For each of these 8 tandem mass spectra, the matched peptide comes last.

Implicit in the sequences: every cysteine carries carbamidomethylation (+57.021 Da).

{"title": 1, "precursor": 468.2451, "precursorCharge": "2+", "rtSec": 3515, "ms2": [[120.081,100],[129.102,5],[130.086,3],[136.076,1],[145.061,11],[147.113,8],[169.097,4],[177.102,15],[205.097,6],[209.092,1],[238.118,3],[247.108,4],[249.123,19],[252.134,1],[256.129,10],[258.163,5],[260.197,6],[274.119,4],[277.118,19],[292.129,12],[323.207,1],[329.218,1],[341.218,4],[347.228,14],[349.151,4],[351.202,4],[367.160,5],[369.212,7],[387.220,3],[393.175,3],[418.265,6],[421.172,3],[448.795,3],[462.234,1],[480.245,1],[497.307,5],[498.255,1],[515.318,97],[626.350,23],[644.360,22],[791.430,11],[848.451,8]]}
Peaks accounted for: [(147.113, "y1 +K"), (260.197, "y2 +L"), (347.228, "y3 +S"), (418.265, "y4 +A"), (515.318, "y5 +P"), (258.163, "y5++"), (644.360, "y6 +E"), (791.430, "y7 +F"), (848.451, "y8 +G"), (145.061, "b2 +SG"), (292.129, "b3 +F"), (421.172, "b4 +E"), (129.102, "y1-H2O"), (130.086, "y1-NH3"), (329.218, "y3-H2O"), (497.307, "y5-H2O"), (626.350, "y6-H2O"), (274.119, "b3-H2O"), (393.175, "a4"), (169.097, "PA internal"), (177.102, "GF-CO internal"), (205.097, "GF internal"), (238.118, "PAS-H2O internal"), (249.123, "FE-CO internal"), (256.129, "PAS internal"), (277.118, "FE internal"), (369.212, "PASL internal"), (120.081, "imm(F)")]
Best candidate: SGFEPASLK (very strong)
PTMs: none; Formula: C42H66N10O14; Matched intensity: 93%; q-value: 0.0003; Protein's organism: Homo sapiens; Order taken from the database: none

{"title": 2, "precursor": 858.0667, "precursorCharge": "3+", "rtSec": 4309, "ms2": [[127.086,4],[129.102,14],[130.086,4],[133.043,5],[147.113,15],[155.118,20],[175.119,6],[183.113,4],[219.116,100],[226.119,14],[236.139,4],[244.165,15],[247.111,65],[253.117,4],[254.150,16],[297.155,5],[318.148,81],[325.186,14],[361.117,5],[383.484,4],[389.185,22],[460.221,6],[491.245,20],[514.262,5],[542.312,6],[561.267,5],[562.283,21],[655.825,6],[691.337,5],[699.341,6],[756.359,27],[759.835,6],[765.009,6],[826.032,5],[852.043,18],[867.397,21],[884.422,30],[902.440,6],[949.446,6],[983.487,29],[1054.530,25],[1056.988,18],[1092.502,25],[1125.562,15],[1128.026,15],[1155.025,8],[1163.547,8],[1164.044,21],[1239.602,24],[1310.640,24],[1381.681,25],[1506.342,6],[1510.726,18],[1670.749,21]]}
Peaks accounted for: [(147.113, "y1 +K"), (491.245, "y4 +SQE"), (562.283, "y5 +A"), (699.341, "y6 +H"), (756.359, "y7 +G"), (884.422, "y8 +Q"), (983.487, "y9 +V"), (1054.530, "y10 +A"), (1125.562, "y11 +A"), (1239.602, "y12 +N"), (1310.640, "y13 +A"), (655.825, "y13++"), (1381.681, "y14 +A"), (691.337, "y14++"), (1510.726, "y15 +E"), (1670.749, "y16 +C"), (949.446, "y18++ +NL"), (1056.988, "y20++ +TN"), (1092.502, "y21++ +A"), (1128.026, "y22++ +A"), (1163.547, "y23++ +A"), (247.111, "b2 +M(ox)V"), (318.148, "b3 +A"), (389.185, "b4 +A"), (460.221, "b5 +A"), (561.267, "b6 +T"), (902.440, "b9 +NNL"), (129.102, "y1-H2O"), (130.086, "y1-NH3"), (867.397, "y8-NH3"), (1155.025, "y23-NH3++"), (183.113, "b2-CH4SO"), (254.150, "b3-CH4SO"), (325.186, "b4-CH4SO"), (219.116, "a2"), (361.117, "CEA internal"), (133.043, "imm(C(cam))"), (1164.044, "y23++ isotope")]
Best candidate: M(ox)VAAATNNLCEAANAAVQGHASQEK (very strong)
PTMs: oxidation on M1; Formula: C103H170N34O39S2; Matched intensity: 86%; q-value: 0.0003; Protein's organism: Homo sapiens; Order taken from the database: M1-V2, N8-L9, S22-E24

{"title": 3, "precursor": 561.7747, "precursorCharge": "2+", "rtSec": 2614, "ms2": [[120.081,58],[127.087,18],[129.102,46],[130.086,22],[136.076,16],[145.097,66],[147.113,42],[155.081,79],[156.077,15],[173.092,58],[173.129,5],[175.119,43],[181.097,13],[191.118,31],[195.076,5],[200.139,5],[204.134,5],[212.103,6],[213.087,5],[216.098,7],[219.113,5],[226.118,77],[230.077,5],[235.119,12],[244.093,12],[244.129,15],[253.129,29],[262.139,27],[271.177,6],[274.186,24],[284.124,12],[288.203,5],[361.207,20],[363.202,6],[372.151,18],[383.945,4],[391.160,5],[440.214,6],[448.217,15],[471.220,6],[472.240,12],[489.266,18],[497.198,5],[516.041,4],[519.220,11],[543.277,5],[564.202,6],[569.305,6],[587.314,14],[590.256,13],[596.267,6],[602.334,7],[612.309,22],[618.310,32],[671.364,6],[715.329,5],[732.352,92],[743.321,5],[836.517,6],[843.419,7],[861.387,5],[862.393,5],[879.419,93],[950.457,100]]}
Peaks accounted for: [(147.113, "y1 +K"), (262.139, "y2 +D"), (361.207, "y3 +V"), (489.266, "y4 +Q"), (618.310, "y5 +E"), (732.352, "y6 +N"), (879.419, "y7 +F"), (440.214, "y7++"), (950.457, "y8 +A"), (173.092, "b2 +AT"), (244.129, "b3 +A"), (129.102, "y1-H2O"), (130.086, "y1-NH3"), (472.240, "y4-NH3"), (715.329, "y6-NH3"), (862.393, "y7-NH3"), (155.081, "b2-H2O"), (226.118, "b3-H2O"), (145.097, "a2"), (191.118, "AF-CO internal"), (216.098, "NE-CO internal"), (219.113, "AF internal"), (244.093, "NE internal"), (372.151, "NEQ internal"), (391.160, "FNE internal"), (471.220, "NEQV internal"), (519.220, "FNEQ internal"), (120.081, "imm(F)")]
Best candidate: ATAFNEQVDK (very strong)
PTMs: none; Formula: C48H75N13O18; Matched intensity: 72%; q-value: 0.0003; Protein's organism: Homo sapiens; Order taken from the database: A1-T2

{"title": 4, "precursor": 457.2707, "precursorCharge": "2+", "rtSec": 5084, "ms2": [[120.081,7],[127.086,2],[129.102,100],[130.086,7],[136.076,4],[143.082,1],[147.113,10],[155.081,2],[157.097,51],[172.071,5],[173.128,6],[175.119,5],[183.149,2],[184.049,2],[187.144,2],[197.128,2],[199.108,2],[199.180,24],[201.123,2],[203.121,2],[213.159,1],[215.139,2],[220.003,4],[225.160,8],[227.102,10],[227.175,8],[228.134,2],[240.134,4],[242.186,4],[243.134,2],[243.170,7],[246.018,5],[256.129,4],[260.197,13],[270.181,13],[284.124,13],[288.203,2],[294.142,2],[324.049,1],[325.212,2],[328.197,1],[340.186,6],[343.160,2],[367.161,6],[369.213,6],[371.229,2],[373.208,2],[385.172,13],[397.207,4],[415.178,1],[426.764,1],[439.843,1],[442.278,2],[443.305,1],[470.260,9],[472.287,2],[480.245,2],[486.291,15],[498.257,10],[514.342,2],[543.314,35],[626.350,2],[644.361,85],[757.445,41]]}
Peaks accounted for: [(147.113, "y1 +K"), (373.208, "y3 +PE"), (486.291, "y4 +I"), (543.314, "y5 +G"), (242.186, "b2 +KI"), (371.229, "b3 +E"), (129.102, "y1-H2O"), (130.086, "y1-NH3"), (225.160, "b2-NH3")]
Best candidate: KIEGIPEK (strong)
PTMs: none; Formula: C41H72N10O13; Matched intensity: 30%; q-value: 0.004; Protein's organism: Homo sapiens; Order taken from the database: K1-I2, P6-E7

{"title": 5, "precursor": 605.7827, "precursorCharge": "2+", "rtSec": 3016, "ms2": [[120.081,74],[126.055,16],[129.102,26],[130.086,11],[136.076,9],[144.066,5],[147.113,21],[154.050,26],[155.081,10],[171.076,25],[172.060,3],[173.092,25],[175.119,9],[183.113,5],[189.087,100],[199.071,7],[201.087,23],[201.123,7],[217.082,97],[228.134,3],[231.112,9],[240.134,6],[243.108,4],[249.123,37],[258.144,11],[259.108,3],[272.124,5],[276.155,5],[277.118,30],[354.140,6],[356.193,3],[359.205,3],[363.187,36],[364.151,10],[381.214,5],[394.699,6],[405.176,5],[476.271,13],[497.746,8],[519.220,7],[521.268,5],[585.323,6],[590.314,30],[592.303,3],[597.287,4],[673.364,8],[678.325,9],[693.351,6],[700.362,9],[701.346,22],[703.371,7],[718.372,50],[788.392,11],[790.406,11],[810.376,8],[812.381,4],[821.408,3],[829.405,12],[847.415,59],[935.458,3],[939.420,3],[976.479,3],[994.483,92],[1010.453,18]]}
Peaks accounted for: [(147.113, "y1 +K"), (276.155, "y2 +E"), (363.187, "y3 +S"), (476.271, "y4 +L"), (590.314, "y5 +N"), (718.372, "y6 +Q"), (847.415, "y7 +E"), (994.483, "y8 +F"), (497.746, "y8++"), (217.082, "b2 +SE"), (364.151, "b3 +F"), (129.102, "y1-H2O"), (130.086, "y1-NH3"), (258.144, "y2-H2O"), (700.362, "y6-H2O"), (701.346, "y6-NH3"), (829.405, "y7-H2O"), (976.479, "y8-H2O"), (199.071, "b2-H2O"), (189.087, "a2"), (183.113, "LS-H2O internal"), (201.123, "LS internal"), (228.134, "NL internal"), (243.108, "QN internal"), (249.123, "EF-CO internal"), (259.108, "EF-H2O internal"), (277.118, "EF internal"), (356.193, "QNL internal"), (405.176, "FEQ internal"), (519.220, "FEQN internal"), (120.081, "imm(F)")]
Best candidate: SEFEQNLSEK (very strong)
PTMs: none; Formula: C51H79N13O21; Matched intensity: 73%; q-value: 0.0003; Protein's organism: Homo sapiens; Order taken from the database: S1-E2

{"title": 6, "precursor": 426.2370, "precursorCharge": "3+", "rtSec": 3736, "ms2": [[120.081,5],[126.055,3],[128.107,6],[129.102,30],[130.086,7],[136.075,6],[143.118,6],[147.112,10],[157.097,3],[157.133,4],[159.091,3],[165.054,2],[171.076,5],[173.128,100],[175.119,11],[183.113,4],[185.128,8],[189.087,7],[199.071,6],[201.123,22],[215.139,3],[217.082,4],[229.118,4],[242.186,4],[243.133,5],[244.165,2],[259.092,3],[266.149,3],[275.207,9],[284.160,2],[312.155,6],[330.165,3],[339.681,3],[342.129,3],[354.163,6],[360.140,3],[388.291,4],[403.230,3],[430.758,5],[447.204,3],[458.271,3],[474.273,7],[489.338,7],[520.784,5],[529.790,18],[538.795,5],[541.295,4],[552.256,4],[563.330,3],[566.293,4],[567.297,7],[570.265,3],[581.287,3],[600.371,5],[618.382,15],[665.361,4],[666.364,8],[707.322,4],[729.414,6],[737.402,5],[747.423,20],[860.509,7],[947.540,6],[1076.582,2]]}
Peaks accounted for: [(147.112, "y1 +K"), (275.207, "y2 +K"), (388.291, "y3 +L"), (489.338, "y4 +T"), (618.382, "y5 +E"), (747.423, "y6 +E"), (860.509, "y7 +L"), (430.758, "y7++"), (947.540, "y8 +S"), (474.273, "y8++"), (1076.582, "y9 +E"), (538.795, "y9++"), (201.123, "b2 +TV"), (330.165, "b3 +E"), (129.102, "y1-H2O"), (130.086, "y1-NH3"), (600.371, "y5-H2O"), (729.414, "y6-H2O"), (529.790, "y9-H2O++"), (183.113, "b2-H2O"), (312.155, "b3-H2O"), (173.128, "a2"), (189.087, "ES-CO internal"), (199.071, "ES-H2O internal"), (215.139, "TL internal"), (217.082, "ES internal"), (229.118, "VE internal"), (242.186, "LK internal"), (243.133, "LE internal"), (259.092, "EE internal"), (342.129, "EET-H2O internal"), (360.140, "EET internal")]
Best candidate: TVESLEETLKK (very strong)
PTMs: none; Formula: C55H97N13O21; Matched intensity: 71%; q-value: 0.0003; Protein's organism: Homo sapiens; Order taken from the database: T1-V2

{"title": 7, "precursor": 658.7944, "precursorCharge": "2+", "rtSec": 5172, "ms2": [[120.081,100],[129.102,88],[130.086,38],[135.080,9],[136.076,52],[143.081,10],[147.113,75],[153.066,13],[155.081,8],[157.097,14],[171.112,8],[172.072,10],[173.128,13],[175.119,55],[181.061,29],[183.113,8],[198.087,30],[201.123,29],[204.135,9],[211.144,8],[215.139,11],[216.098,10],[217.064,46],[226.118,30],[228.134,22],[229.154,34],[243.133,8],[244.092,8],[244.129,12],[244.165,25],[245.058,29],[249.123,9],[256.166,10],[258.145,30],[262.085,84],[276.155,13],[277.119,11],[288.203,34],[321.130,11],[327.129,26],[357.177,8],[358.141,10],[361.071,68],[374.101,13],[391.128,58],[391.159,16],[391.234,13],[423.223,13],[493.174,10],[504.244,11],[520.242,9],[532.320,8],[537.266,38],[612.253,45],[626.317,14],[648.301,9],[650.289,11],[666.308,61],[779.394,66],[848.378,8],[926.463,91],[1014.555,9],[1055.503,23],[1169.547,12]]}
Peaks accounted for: [(147.113, "y1 +K"), (276.155, "y2 +E"), (423.223, "y3 +F"), (537.266, "y4 +N"), (666.308, "y5 +E"), (779.394, "y6 +L"), (926.463, "y7 +F"), (1055.503, "y8 +E"), (1169.547, "y9 +N"), (262.085, "b2 +M(ox)N"), (391.128, "b3 +E"), (129.102, "y1-H2O"), (130.086, "y1-NH3"), (258.145, "y2-H2O"), (520.242, "y4-NH3"), (648.301, "y5-H2O"), (198.087, "b2-CH4SO"), (245.058, "b2-NH3"), (327.129, "b3-CH4SO"), (374.101, "b3-NH3"), (215.139, "LE-CO internal"), (216.098, "NE-CO internal"), (243.133, "LE internal"), (244.092, "NE internal"), (249.123, "EF-CO internal"), (277.119, "EF internal"), (357.177, "LEN internal"), (391.159, "NEF internal"), (504.244, "NEFL internal"), (120.081, "imm(F)")]
Best candidate: M(ox)NEFLENFEK (very strong)
PTMs: oxidation on M1; Formula: C58H85N13O20S; Matched intensity: 59%; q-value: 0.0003; Protein's organism: Homo sapiens; Order taken from the database: none

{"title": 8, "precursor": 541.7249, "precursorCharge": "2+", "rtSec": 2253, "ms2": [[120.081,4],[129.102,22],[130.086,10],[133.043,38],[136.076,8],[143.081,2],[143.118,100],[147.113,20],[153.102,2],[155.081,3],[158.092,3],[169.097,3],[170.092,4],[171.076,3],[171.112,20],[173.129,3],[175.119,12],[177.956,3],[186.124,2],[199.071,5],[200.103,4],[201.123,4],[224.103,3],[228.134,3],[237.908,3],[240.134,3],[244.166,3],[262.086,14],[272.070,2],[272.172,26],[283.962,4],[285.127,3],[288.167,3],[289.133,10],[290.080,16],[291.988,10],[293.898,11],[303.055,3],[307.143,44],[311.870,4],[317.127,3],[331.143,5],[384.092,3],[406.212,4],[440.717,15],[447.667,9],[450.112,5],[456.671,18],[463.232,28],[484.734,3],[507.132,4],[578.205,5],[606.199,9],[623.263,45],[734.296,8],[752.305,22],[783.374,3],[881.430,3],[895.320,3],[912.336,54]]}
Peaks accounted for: [(147.113, "y1 +K"), (307.143, "y2 +C"), (406.212, "y3 +V"), (463.232, "y4 +G"), (623.263, "y5 +C"), (752.305, "y6 +E"), (912.336, "y7 +C"), (456.671, "y7++"), (171.112, "b2 +GI"), (331.143, "b3 +C"), (129.102, "y1-H2O"), (130.086, "y1-NH3"), (289.133, "y2-H2O"), (734.296, "y6-H2O"), (447.667, "y7-H2O++"), (153.102, "b2-H2O"), (143.118, "a2"), (262.086, "CE-CO internal"), (272.070, "CE-H2O internal"), (290.080, "CE internal"), (317.127, "CGV internal"), (450.112, "CEC internal"), (507.132, "CECG internal"), (133.043, "imm(C(cam))")]
Best candidate: GICECGVCK (very strong)
PTMs: only the fixed ones; Formula: C41H71N13O15S3; Matched intensity: 73%; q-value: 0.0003; Protein's organism: Homo sapiens; Order taken from the database: G1-I2

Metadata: Species sampled: Homo sapiens. Sample conditions: strain: LX-2; material: hepatic stellate cells (live-cell labeling); comparison: 10 µM DP-PT probe versus no-probe control. Digestion protease: trypsin. Fragmentation was carried out by HCD, with Q Exactive as the instrument.